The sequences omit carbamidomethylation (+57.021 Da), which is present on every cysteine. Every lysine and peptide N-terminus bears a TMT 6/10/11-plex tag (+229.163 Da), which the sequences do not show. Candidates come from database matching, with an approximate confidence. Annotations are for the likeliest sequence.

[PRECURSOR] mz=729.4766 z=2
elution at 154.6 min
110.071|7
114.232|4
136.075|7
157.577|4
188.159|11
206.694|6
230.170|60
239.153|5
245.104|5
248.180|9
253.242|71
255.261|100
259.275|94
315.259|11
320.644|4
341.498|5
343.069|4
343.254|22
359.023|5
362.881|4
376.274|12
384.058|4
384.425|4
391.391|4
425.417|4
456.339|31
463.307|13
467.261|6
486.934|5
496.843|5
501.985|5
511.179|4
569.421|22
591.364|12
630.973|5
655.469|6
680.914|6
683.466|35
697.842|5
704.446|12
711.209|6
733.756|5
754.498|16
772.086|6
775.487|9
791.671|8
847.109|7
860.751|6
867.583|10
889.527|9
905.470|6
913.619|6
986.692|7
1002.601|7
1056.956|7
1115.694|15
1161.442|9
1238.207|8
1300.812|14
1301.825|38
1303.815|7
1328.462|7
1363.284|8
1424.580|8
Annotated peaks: {"cleaved tag": 230.170, "a1": 315.259, "b1": 343.254, "y1": 376.274, "b2": 456.339, "y2": 463.307, "b3": 569.421, "y3": 591.364, "a4": 655.469, "b4": 683.466, "y4": 704.446, "b5": 754.498, "y5": 775.487, "b6": 867.583, "y6": 889.527, "y7": 1002.601, "y8": 1115.694}
Peptide: ILLNAIQSK
ID confidence: uncertain
Runners-up: ILLNALQSK - uncertain
Leucine and isoleucine cannot be told apart here.

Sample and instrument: The sample comes from Mytilus galloprovincialis. Conditions of this sample: run type: fraction series; material: gills; mixed conditions: control, solvent control (acetone) and TDCPP 10 µg/L at 7 and 28 days; extract: high pH reversed-phase peptide fraction; fraction: fraction 8. The peptides result from digestion with trypsin. Instrument = LTQ Orbitrap Elite.